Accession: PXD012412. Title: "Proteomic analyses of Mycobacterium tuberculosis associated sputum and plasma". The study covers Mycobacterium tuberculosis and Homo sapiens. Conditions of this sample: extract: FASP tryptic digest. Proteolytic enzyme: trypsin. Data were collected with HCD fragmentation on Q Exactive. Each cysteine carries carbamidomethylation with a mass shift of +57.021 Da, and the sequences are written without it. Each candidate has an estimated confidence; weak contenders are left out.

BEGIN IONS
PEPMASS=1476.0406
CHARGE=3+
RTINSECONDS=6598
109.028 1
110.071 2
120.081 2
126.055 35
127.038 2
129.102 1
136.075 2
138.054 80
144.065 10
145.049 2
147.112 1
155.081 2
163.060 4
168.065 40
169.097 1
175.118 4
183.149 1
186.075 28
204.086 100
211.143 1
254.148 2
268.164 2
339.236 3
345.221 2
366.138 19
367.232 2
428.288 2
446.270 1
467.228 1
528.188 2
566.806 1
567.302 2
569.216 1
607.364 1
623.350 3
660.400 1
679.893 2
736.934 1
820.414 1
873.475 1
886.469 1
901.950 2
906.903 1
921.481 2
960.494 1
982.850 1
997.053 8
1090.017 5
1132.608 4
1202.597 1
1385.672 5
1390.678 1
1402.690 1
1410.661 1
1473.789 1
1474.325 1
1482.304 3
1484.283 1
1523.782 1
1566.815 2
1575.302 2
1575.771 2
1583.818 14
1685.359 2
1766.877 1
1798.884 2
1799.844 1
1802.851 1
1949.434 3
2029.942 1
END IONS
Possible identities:
1) LSLHRPALEDLLLGSEAN(+1460.53)LTCTLTGLR as its M+2 isotope (probable, 90%)
Formula: C184H311N41O81S | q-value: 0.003
Identified fragments: 110.071 imm. H, 138.054 HexNAc fragment, 144.065 HexNAc fragment, 168.065 HexNAc-2H2O, 169.097 int PA, 175.118 y1, 186.075 HexNAc-H2O, 204.086 HexNAc, 345.221 y3, 366.138 HexHexNAc, 446.270 y4, 528.188 Hex2HexNAc, 566.806 b10++, 607.364 b5, 623.350 b11++, 660.400 y6, 679.893 b12++, 921.481 y8, 1132.608 b10, 1482.304 Y0++, 1583.818 Y1++, 1685.359 Y2++